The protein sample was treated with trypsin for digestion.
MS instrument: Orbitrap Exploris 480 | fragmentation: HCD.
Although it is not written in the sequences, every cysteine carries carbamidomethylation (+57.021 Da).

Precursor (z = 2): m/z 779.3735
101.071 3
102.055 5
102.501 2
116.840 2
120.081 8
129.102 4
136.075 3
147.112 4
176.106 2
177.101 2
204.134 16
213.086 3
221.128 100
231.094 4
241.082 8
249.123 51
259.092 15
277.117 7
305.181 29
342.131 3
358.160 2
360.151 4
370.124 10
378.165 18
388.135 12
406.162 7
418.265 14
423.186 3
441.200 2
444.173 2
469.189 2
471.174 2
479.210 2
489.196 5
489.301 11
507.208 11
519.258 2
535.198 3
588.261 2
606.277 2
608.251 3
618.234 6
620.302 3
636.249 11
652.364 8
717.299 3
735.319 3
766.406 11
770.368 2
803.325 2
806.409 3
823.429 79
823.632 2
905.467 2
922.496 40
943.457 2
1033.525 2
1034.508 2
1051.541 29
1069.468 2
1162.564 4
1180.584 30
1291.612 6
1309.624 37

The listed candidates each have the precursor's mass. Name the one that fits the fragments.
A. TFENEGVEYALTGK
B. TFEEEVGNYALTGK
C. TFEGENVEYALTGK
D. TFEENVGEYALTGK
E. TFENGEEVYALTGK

Choose B, TFEEEVGNYALTGK.

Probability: 99%
Fragment matches: 102.055: imm. E, 120.081: imm. F, 129.102: y(1)-H2O, 136.075: imm. Y, 147.112: y(1), 204.134: y(2), 221.128: a(2), 241.082: int(EE-H2O), 249.123: b(2), 259.092: int(EE), 277.117: int(FE), 305.181: y(3), 358.160: int(EEV), 360.151: b(3)-H2O, 370.124: int(EEE-H2O), 378.165: b(3), 388.135: int(EEE), 406.162: int(FEE), 418.265: y(4), 479.210: a(4), 489.196: b(4)-H2O, 489.301: y(5), 507.208: b(4), 535.198: int(FEEE), 608.251: a(5), 618.234: b(5)-H2O, 636.249: b(5), 652.364: y(6), 735.319: b(6), 766.406: y(7), 770.368: parent-H2O 2+, 806.409: y(8)-NH3, 823.429: y(8), 905.467: y(9)-NH3, 922.496: y(9), 1033.525: y(10)-H2O, 1034.508: y(10)-NH3, 1051.541: y(10), 1162.564: y(11)-H2O, 1180.584: y(11), 1291.612: y(12)-H2O, 1309.624: y(12)